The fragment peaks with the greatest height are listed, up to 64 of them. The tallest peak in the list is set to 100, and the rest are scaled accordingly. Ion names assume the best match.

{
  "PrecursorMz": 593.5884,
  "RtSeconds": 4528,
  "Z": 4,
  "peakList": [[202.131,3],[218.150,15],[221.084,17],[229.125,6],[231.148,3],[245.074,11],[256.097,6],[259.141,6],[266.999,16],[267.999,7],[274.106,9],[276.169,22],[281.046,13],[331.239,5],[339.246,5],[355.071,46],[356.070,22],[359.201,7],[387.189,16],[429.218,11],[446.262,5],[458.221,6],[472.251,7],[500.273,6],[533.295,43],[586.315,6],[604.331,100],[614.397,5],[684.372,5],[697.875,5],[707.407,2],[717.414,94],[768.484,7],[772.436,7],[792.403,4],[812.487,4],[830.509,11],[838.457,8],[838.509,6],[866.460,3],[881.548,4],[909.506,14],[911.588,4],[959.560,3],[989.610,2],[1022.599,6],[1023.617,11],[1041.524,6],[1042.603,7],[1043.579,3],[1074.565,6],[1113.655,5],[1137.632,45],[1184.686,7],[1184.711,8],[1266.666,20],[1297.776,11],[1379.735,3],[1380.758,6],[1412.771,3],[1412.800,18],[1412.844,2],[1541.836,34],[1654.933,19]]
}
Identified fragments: 218.150: y2 +AK, 331.239: y3 +I, 446.262: y4 +D, 533.295: y5 +S, 604.331: y6 +A, 717.414: y7 +L, 830.509: y8 +L, 1074.565: y10 +DE, 276.169: b2 +FK, 614.397: b5 +PLK, 911.588: b8 +PSL, 1042.603: b9 +M, 1113.655: b10 +A, 1184.686: b11 +A, 1297.776: b12 +L, 1412.800: b13 +D, 1541.836: b14 +E, 1654.933: b15 +L, 586.315: y6-H2O, 812.487: y8-H2O, 259.141: b2-NH3, 274.106: int(ASD), 387.189: int(LASD), 429.218: int(PSLM)
Proposed sequence: FKPLKPSLMAALDELLASDIAK, 99%
Precursor mass error: +0.5 ppm
Share of listed intensity explained: 56%
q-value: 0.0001
Precursor neutral mass: 2370.324 Da

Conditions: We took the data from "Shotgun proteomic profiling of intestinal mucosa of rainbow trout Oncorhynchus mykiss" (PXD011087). Taxon: Oncorhynchus mykiss. Conditions of this sample: material: posterior intestinal mucosa; treatment: mock exposure (sterile tryptic soya broth); time: 3 days post exposure; extract: FASP tryptic digest. Peptides were produced with trypsin as the protease. Analysis was carried out on TripleTOF 5600.